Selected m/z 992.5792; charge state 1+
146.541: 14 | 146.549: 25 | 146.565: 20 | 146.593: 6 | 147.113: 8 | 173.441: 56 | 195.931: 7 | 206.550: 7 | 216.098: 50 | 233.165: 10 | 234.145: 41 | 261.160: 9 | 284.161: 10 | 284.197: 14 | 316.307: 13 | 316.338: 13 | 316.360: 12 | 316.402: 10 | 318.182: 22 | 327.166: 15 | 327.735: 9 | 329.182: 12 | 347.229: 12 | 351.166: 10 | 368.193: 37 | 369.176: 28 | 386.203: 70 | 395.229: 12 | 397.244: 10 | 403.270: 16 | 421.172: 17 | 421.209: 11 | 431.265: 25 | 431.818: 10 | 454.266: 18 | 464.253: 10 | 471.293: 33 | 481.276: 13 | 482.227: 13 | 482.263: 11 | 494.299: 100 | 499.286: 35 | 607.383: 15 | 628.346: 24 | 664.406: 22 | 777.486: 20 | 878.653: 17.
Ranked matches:
1. SQLGIFISK, very high
Theoretical neutral mass: 991.5702 Da
Mass error: +1.7 ppm
Annotated peaks:
146.541: 14 [n/a] | 146.549: 25 [n/a] | 146.565: 20 [n/a] | 146.593: 6 [n/a] | 147.113: 8 [y1] | 173.441: 56 [n/a] | 195.931: 7 [n/a] | 206.550: 7 [n/a] | 216.098: 50 [b2] | 233.165: 10 [int(IF-CO)] | 234.145: 41 [y2] | 261.160: 9 [int(IF)] | 284.161: 10 [n/a] | 284.197: 14 [int(LGI)] | 316.307: 13 [n/a] | 316.338: 13 [n/a] | 316.360: 12 [n/a] | 316.402: 10 [n/a] | 318.182: 22 [int(GIF)] | 327.166: 15 [n/a] | 327.735: 9 [n/a] | 329.182: 12 [b3] | 347.229: 12 [y3] | 351.166: 10 [n/a] | 368.193: 37 [b4-H2O] | 369.176: 28 [b4-NH3] | 386.203: 70 [b4] | 395.229: 12 [n/a] | 397.244: 10 [n/a] | 403.270: 16 [n/a] | 421.172: 17 [n/a] | 421.209: 11 [n/a] | 431.265: 25 [int(LGIF)] | 431.818: 10 [n/a] | 454.266: 18 [n/a] | 464.253: 10 [n/a] | 471.293: 33 [a5] | 481.276: 13 [b5-H2O] | 482.227: 13 [n/a] | 482.263: 11 [b5-NH3] | 494.299: 100 [y4] | 499.286: 35 [b5] | 607.383: 15 [y5] | 628.346: 24 [b6-H2O] | 664.406: 22 [y6] | 777.486: 20 [y7] | 878.653: 17 [n/a].

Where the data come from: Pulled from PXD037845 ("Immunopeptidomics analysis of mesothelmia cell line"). This sample is of Homo sapiens origin. Protease treatment was omitted before the peptides were measured. What were the spectra measured on? Orbitrap Fusion.